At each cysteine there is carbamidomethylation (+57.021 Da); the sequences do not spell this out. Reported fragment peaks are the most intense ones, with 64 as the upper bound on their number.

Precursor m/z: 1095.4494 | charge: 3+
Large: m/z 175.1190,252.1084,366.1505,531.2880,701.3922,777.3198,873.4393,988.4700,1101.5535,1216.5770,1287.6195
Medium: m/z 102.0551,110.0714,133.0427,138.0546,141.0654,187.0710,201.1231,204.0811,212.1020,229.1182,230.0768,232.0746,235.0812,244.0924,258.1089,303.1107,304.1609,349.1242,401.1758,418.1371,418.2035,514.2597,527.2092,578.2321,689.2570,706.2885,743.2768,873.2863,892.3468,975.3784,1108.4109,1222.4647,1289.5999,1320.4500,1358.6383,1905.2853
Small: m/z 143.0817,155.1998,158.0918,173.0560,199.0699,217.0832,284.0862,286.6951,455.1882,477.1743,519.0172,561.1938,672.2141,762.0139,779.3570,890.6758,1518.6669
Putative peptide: NHNPDQADTDNN[Deamidated]GEGDACAADIDGDGILNER
Confidence: fairly high, 95%
Elemental formula: C127H194N42O59S; Theoretical neutral mass: 3283.3192 Da; Precursor mass error: +2.2 ppm; Intensity explained: 93%; Bond coverage: 20 of 30; Precursor neutral mass: 3283.326 Da; Residues whose order the peaks leave open: N1-H2, P4-D5, T9-D10, N12-A17, G24-D25, G26-I27
Identified fragments:
102.0551,immonium E
110.0714,immonium H
133.0427,immonium C(cam)
143.0817,internal-AA
158.0918,y1-NH3
173.0560,internal-N[Deamidated]G
175.1190,y1
187.0710,internal-AD
199.0699,internal-DT-H2O
201.1231,internal-DI-CO
204.0811,internal-AC-CO
212.1020,internal-NP
217.0832,internal-DT
229.1182,internal-DI
230.0768,internal-DN
232.0746,internal-AC
235.0812,b2-NH3
244.0924,internal-DQ
252.1084,b2
258.1089,internal-AAD
303.1107,internal-ACA
304.1609,y2
349.1242,b3-NH3
366.1505,b3
401.1758,y3-NH3
418.1371,internal-DACA
418.2035,y3
455.1882,internal-NPDQ
514.2597,y4-NH3
527.2092,internal-PDQAD
531.2880,y4
578.2321,b5
689.2570,b6-NH3
701.3922,y6
706.2885,b6
777.3198,b7
873.4393,y8
892.3468,b8
975.3784,b9-H2O
988.4700,y9
1101.5535,y10
1108.4109,b10
1216.5770,y11
1222.4647,b11
1287.6195,y12
1320.4500,b12-NH3
1358.6383,y13
1518.6669,y14

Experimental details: Species: Homo sapiens. PBMC culture supernatant proteins digested and analysed by high-resolution LC-MS/MS on a Q Exactive. Recorded for this sample: material: PBMC culture supernatant; treatment: inflammatory stimulation plus dexamethasone; method: Q Exactive LC-MS/MS. Fragmentation used: HCD.